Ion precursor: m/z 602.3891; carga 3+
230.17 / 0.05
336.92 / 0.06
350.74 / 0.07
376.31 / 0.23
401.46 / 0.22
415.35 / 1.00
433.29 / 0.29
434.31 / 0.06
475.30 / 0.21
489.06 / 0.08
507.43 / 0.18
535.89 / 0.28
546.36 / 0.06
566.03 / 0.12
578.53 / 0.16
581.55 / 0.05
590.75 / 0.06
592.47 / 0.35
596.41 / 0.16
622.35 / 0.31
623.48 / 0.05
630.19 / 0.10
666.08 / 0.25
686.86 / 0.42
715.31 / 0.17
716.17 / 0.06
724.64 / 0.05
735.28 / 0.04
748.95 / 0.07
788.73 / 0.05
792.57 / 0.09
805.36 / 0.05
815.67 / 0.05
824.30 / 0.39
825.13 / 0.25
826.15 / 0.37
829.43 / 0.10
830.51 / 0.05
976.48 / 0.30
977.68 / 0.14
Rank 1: [TMT6plex]-K[TMT6plex]LEPSGIFVK[TMT6plex]
Reliability: 0.99
Modifications: a TMT 6/10/11-plex tag on the N-terminus, a TMT 6/10/11-plex tag on K1 and a TMT 6/10/11-plex tag on K10
Error: +1.3 ppm
Matched intensity: 58%
Bond coverage: 7 of 9
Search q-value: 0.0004
Protein match: Multiple PDZ domain protein (MPDZ, O75970)
Protein's organism: Homo sapiens
Observed mass: 1804.145 Da
Residues the ladder does not order: K1-L2, P4-S5
Ions assigned: b3 2+ 415.35, b7 2+ 592.47, y3 622.35, y7 976.48, b6 2+ 535.89, b8 2+ 666.08, y1 376.31, y2 475.30, b5 2+ 507.43, b9 2+ 715.31, parent-H2O 3+ 596.41, y7 iso1 977.68, b3 829.43, y5 792.57, y7 2+ 489.06, b2 2+ 350.74, y3 iso1 623.48, b3 iso1 830.51, y4 735.28

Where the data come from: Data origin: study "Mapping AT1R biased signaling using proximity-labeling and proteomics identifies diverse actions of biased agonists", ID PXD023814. Origin (species): Homo sapiens. The sample: material: cells (streptavidin-enriched proximity-labeled proteins); genotype: doxycycline-inducible AT1R-APEX overexpression; extract: biotin-streptavidin enrichment; method: TMT multiplexed labeling, Orbitrap. Proteolysis: trypsin. Fragmentation type: CID. Expect fragment mass errors of up to 0.5 m/z.